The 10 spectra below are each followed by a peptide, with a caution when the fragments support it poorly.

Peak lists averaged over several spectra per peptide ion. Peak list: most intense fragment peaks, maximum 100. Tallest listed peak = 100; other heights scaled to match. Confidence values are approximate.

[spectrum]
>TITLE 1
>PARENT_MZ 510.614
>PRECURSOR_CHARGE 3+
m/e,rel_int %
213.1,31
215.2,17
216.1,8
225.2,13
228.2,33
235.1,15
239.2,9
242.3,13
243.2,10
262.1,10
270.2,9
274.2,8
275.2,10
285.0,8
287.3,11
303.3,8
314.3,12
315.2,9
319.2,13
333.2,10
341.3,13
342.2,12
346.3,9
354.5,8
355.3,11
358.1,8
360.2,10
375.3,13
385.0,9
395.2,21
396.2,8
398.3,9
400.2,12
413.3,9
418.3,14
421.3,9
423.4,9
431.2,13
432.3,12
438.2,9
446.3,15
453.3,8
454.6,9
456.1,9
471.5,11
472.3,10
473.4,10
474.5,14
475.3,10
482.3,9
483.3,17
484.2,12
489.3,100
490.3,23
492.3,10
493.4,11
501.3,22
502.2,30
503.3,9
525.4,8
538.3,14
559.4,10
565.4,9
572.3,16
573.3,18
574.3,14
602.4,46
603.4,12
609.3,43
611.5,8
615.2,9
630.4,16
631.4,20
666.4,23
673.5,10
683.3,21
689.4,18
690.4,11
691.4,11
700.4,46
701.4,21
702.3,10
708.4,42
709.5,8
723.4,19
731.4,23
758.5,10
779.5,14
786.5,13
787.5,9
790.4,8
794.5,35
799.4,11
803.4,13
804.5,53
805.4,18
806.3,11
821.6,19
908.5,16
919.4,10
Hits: {"VALGLNSAN(deam)SINISR": 0.85, "VALGLN(deam)SANSINISR": 0.10}
Fragment annotation, taking the likeliest candidate:
y(2) 262.1
y(3) 375.3
y(4) 489.3
y(5) 602.4
y(6) 689.4
y(7) 804.5
b(4) 341.3
b(9)++ 421.3
y(4) 13C 490.3
y(5) 13C 603.4
y(7) 13C 805.4

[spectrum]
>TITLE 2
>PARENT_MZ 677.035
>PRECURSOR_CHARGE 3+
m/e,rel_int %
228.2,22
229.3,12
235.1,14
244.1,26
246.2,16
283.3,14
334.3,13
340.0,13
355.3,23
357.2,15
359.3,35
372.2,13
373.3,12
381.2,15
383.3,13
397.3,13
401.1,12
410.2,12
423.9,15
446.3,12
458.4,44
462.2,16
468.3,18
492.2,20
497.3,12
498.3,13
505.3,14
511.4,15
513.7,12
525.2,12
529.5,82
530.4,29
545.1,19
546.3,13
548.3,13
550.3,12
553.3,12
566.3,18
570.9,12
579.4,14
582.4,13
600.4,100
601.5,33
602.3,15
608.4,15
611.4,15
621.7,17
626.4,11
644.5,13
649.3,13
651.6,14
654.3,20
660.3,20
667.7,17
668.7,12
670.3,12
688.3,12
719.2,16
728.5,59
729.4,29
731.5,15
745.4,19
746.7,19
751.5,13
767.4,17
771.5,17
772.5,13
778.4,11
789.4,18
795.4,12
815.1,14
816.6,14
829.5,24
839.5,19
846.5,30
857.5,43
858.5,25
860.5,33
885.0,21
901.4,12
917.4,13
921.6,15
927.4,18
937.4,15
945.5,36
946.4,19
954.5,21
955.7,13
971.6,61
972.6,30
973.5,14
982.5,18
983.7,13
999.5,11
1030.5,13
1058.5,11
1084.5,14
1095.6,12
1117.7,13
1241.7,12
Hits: {"TLWM(ox)QLGVINEQAAVLAR": 0.99}
Fragment annotation:
y(2) 246.2
y(3) 359.3
y(4) 458.4
y(5) 529.5
y(6) 600.4
y(7) 728.5
y(8) 857.5
y(9) 971.6
y(15)++ 815.1
b(4) 548.3
b(6) 789.4
b(7) 846.5
b(8) 945.5
b(9) 1058.5
b(11)++ 651.6
y(2)-H2O 228.2
y(5)-H2O 511.4
y(6)-H2O 582.4
y(8)-H2O 839.5
b(7)-NH3 829.5
y(5) 13C 530.4
y(6) 13C 601.5
y(7) 13C 729.4
y(8) 13C 858.5
b(8) 13C 946.4
y(9) 13C 972.6

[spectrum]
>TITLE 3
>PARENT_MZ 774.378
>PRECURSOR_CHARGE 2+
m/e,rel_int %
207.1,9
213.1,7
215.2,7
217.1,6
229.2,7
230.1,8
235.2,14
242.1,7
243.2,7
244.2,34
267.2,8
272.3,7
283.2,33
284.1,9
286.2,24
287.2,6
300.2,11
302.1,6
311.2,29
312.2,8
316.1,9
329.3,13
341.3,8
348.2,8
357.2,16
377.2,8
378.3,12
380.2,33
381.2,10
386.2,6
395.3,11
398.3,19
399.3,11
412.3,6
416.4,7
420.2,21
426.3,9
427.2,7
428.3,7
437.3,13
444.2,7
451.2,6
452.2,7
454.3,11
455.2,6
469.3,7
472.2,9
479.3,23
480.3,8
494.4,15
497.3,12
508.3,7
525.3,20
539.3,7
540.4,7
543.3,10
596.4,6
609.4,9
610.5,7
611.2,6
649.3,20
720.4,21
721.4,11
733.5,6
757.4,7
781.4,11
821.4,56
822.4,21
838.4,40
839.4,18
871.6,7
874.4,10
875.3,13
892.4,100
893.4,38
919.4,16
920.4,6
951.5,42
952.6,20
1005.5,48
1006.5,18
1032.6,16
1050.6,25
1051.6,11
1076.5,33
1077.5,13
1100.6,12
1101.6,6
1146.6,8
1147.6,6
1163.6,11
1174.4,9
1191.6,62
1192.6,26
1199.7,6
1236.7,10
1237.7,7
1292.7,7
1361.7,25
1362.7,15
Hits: {"SVGLDALATANDMNR": 0.99}
Fragment annotation:
y(3) 420.2
y(5) 649.3
y(6) 720.4
y(7) 821.4
y(8) 892.4
y(9) 1005.5
y(10) 1076.5
y(11) 1191.6
y(11)++ 596.4
y(13) 1361.7
b(3) 244.2
b(4) 357.2
b(5) 472.2
b(6) 543.3
y(8)-H2O 874.4
y(8)-NH3 875.3
b(5)-H2O 454.3
b(6)-H2O 525.3
a(4) 329.3
a(5) 444.2
a(10) 871.6
a(12) 1100.6
y(6) 13C 721.4
y(7) 13C 822.4
y(8) 13C 893.4
y(9) 13C 1006.5
y(10) 13C 1077.5
y(11) 13C 1192.6
y(13) 13C 1362.7

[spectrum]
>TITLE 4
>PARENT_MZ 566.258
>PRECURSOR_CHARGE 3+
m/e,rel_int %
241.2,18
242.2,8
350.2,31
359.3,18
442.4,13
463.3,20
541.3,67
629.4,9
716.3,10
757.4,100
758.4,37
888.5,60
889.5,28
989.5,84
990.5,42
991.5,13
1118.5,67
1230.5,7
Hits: {"TFTTQETMTN(deam)AHSAR": 0.90}
Fragment annotation:
y(5) 541.3
y(7) 757.4
y(8) 888.5
y(9) 989.5
y(10) 1118.5
b(3) 350.2
y(13)-NH3++ or y(13)-H2O++ 716.3
y(7) 13C 758.4
y(8) 13C 889.5
y(9) 13C 990.5

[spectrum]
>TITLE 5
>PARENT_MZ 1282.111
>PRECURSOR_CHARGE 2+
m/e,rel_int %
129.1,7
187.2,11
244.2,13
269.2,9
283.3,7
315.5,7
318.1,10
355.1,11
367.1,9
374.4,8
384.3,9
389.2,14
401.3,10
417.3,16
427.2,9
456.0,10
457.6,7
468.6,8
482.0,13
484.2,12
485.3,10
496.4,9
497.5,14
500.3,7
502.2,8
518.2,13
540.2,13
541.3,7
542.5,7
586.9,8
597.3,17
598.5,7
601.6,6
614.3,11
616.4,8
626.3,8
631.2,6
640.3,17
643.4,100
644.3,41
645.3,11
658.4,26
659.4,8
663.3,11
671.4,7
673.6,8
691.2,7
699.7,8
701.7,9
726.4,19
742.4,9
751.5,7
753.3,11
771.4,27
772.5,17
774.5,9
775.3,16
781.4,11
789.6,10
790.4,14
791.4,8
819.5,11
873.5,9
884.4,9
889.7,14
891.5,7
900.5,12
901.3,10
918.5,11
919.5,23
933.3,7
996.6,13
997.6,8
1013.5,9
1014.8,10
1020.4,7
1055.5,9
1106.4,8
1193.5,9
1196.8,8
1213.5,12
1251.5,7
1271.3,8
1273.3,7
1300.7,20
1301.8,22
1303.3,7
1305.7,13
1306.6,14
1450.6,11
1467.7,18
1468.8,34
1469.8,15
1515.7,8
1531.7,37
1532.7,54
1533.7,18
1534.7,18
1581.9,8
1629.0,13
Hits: {"TTDVTGTIELPEGVEM(ox)VMPGDN(deam)IK": 0.60, "TTDVTGTIELPEGVEMVM(ox)PGDN(deam)IK": 0.30}
Fragment annotation, taking the likeliest candidate:
y(6) 644.3
y(7) 775.3
y(12) 1306.6
y(14) 1532.7
b(3) 318.1
b(4) 417.3
b(5) 518.2
b(9) 918.5
y(1)-H2O 129.1
y(6)-H2O 626.3
y(14)-NH3 1515.7
b(5)-H2O 500.3
b(7)-H2O 658.4
b(8)-H2O 771.4
b(9)-H2O 900.5
b(10)-H2O 1013.5
a(4) 389.2
precursor-H2O++ 1273.3
y(6) 13C 645.3
b(7)-H2O 13C 659.4
b(8)-H2O 13C 772.5
y(14) 13C 1533.7

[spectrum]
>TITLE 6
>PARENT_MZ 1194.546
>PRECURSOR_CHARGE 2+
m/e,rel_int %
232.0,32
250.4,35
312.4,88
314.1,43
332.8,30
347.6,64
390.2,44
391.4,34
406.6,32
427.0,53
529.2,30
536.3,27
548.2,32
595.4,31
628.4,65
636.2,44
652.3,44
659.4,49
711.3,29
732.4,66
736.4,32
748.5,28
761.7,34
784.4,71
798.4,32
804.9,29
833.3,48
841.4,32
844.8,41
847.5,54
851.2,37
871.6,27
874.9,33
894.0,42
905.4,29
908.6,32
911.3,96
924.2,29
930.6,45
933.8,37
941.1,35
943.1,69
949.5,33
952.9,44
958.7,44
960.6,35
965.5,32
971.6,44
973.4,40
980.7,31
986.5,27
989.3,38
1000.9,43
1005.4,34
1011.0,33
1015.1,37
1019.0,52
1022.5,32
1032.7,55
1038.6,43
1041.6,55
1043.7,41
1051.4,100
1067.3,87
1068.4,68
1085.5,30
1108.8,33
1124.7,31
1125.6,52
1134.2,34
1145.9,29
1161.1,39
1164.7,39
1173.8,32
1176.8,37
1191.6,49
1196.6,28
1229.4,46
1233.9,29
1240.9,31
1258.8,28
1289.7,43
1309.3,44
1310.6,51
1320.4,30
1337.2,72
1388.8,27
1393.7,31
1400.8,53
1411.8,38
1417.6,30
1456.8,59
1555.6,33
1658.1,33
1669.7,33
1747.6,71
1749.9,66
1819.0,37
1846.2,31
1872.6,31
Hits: {"WTPIM(ox)STVM(ox)EIGYDNVESQR": 0.90}
Fragment annotation:
y(3) 390.2
y(7) 847.5
y(9) 1067.3
y(12) 1456.8
y(13) 1555.6
b(7) 833.3
y(6) or b(6) 732.4
y(9) 13C 1068.4

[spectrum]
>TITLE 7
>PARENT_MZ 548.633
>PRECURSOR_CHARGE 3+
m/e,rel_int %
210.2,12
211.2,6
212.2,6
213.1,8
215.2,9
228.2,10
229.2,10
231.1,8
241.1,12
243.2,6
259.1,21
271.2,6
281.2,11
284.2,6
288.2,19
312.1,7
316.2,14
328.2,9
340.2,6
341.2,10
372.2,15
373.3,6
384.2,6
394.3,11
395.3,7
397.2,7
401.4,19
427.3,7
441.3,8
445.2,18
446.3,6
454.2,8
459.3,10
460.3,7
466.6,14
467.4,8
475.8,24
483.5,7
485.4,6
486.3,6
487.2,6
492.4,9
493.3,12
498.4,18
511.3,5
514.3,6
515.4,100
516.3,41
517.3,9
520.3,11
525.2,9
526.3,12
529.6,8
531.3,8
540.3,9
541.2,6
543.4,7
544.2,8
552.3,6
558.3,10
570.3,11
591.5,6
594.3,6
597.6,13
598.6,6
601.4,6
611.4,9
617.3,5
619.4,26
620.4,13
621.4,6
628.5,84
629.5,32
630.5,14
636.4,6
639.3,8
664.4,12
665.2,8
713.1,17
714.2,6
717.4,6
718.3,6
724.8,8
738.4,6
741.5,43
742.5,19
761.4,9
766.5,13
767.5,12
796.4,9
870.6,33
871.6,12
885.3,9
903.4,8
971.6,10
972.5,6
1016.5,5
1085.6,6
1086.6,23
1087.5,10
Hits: {"SVEELN(deam)TELLNLLR": 0.95}
Fragment annotation:
y(2) 288.2
y(3) 401.4
y(4) 515.4
y(5) 628.5
y(6) 741.5
y(7) 870.6
y(8) 971.6
y(9) 1086.6
b(3) 316.2
b(4) 445.2
b(5) 558.3
b(8) 903.4
b(9) 1016.5
y(2)-NH3 271.2
y(4)-NH3 498.4
y(5)-NH3 611.4
b(5)-H2O 540.3
b(4) 13C 446.3
y(4) 13C 516.3
y(5) 13C 629.5
y(6) 13C 742.5
y(7) 13C 871.6
y(8) 13C 972.5
y(9) 13C 1087.5

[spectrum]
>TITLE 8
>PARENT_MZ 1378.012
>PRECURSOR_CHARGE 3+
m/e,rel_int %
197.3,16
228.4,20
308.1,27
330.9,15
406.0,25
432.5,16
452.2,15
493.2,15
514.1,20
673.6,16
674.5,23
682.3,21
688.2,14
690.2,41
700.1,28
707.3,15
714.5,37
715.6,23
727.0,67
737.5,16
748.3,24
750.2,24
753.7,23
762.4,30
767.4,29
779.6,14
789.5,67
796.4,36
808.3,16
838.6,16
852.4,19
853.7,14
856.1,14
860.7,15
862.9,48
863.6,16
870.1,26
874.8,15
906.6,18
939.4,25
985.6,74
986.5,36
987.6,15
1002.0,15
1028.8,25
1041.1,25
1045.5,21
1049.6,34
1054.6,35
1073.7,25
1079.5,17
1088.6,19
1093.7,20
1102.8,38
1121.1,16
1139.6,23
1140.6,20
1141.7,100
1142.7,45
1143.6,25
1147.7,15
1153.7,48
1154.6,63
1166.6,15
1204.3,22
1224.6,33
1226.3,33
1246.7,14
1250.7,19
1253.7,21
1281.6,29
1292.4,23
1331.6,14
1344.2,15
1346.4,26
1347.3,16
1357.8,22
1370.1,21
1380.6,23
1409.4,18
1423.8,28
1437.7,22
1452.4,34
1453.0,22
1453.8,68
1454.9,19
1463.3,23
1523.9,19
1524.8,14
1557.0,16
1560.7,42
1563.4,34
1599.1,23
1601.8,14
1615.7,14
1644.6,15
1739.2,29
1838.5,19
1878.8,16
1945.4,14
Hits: {"SKPVSTNPENVAPQTPEQNAIADGYAPDSPAPVVQQTSAR": 0.90}
Fragment annotation:
y(7) 789.5
y(9) 985.6
y(14)++ 727.0
y(15) 1523.9
b(7) 714.5
b(10) 1054.6
b(12) 1224.6
b(20)++ 1045.5
b(28)-H2O++ 1437.7
y(11) or b(11) 1153.7
y(9) 13C 986.5
y(15) 13C 1524.8

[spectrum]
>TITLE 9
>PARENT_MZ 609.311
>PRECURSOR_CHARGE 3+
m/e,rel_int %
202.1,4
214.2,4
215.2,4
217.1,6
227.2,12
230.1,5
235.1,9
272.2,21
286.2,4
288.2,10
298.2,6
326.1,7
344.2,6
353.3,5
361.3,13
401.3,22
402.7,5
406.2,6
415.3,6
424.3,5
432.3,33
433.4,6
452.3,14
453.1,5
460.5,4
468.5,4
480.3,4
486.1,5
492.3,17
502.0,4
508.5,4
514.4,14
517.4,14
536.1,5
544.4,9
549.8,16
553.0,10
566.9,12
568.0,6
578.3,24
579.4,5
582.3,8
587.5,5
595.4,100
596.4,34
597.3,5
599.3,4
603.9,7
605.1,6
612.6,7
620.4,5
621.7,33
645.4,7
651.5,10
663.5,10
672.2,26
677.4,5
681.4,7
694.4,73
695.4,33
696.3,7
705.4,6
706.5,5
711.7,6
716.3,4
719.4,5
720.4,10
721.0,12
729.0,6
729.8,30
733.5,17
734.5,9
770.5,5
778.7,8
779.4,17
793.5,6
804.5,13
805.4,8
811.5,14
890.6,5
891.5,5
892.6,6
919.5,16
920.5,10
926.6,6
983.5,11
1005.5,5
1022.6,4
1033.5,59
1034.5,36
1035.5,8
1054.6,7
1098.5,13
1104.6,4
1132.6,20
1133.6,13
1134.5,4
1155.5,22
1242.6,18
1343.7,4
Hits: {"SNLHPALADNVVYAADR": 0.99}
Fragment annotation:
y(3) 361.3
y(4) 432.3
y(5) 595.4
y(6) 694.4
y(7) 793.5
y(9) 1022.6
y(11)++ 603.9
b(2) 202.1
b(4) 452.3
b(6) 620.4
b(8) 804.5
b(9) 919.5
b(10) 1033.5
b(10)++ 517.4
b(11) 1132.6
b(11)++ 566.9
y(2)-H2O 272.2
y(3)-NH3 344.2
y(5)-NH3 578.3
y(6)-NH3 677.4
a(4) 424.3
a(7) 705.4
b(7) or b(14)++ 733.5
y(4) 13C 433.4
b(4) 13C 453.1
y(5)-NH3 13C 579.4
y(5) 13C 596.4
y(6) 13C 695.4
b(8) 13C 805.4
b(9) 13C 920.5
b(10) 13C 1034.5
b(11) 13C 1133.6

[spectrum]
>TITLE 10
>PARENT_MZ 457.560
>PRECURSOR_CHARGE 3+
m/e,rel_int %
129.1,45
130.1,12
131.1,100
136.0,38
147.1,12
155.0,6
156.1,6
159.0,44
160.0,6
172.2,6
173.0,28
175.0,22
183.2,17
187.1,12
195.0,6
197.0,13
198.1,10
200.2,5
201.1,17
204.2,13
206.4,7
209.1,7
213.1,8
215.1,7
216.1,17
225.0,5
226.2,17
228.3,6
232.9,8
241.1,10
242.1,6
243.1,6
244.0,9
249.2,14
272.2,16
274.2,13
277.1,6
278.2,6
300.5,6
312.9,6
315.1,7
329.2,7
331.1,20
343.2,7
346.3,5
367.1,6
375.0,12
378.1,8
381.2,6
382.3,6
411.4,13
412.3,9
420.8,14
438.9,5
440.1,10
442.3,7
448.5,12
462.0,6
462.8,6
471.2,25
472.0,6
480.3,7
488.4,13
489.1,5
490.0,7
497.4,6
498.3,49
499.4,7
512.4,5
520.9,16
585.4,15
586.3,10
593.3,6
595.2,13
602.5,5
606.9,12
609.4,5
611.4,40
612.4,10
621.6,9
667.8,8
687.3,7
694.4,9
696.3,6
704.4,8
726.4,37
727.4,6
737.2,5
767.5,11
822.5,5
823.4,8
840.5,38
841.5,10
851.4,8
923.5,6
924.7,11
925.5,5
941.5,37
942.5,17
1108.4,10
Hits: {"SAGDVTNDLSHVR": 0.99}
Fragment annotation:
y(1) 175.0
y(2) 274.2
y(3) 411.4
y(4) 498.3
y(5) 611.4
y(6) 726.4
y(7) 840.5
y(7)++ 420.8
y(8) 941.5
y(8)++ 471.2
y(9)++ 520.9
y(11)++ 606.9
b(2) 159.0
b(3) 216.1
b(4) 331.1
y(4)-H2O 480.3
y(5)-H2O 593.3
y(7)-NH3 823.4
y(8)-H2O 923.5
a(2) 131.1
y(4) 13C 499.4
y(5) 13C 612.4
y(6) 13C 727.4
y(7) 13C 841.5
y(8) 13C 942.5

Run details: Origin (species): Escherichia coli. Precursor fragmentation: HCD. MS2 resolution: low (0.5 m/z tolerance).